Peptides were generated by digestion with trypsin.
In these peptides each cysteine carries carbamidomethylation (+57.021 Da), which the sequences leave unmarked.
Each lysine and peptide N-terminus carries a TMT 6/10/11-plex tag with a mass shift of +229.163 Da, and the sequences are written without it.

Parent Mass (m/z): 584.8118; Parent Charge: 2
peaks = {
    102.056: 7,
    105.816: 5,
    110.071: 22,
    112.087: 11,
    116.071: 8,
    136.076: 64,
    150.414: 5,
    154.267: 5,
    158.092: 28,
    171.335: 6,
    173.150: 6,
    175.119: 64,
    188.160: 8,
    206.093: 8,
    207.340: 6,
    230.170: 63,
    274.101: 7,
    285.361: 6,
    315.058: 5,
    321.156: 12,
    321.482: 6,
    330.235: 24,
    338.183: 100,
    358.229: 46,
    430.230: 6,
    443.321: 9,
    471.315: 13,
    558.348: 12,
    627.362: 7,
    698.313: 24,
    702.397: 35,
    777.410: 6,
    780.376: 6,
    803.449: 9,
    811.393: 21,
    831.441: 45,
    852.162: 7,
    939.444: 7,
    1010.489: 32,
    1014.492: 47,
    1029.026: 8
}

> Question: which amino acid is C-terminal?
Arginine, i.e. R.

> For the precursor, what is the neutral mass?
1167.609 Da. Working: subtract the proton mass 1.00728 from the m/z, then multiply by 2.

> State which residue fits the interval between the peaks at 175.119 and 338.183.
gap=163.064; residue=tyrosine (Y); residue mass=163.063

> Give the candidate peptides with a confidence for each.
{"QISSGEYR": "98%"}

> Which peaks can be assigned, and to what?
102.056,immonium E
112.087,immonium R-17
136.076,immonium Y
158.092,y_1-17
175.119,y_1
230.170,tag ion
274.101,int SGE
321.156,y_2-17
330.235,a_1
338.183,y_2
358.229,b_1
443.321,a_2
471.315,b_2
558.348,b_3
627.362,b_4-18
698.313,y_6
702.397,b_5
803.449,a_6
811.393,y_7
831.441,b_6

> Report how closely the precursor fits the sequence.
The expected m/z is 584.8116, making the error +0.3 ppm.

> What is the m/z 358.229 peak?
m/z 358.229 is identified as b_1, representing the first residue (Q), charge 1+.

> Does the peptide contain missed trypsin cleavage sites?
There are none.

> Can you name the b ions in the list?
b1, b2, b3, b5 and b6.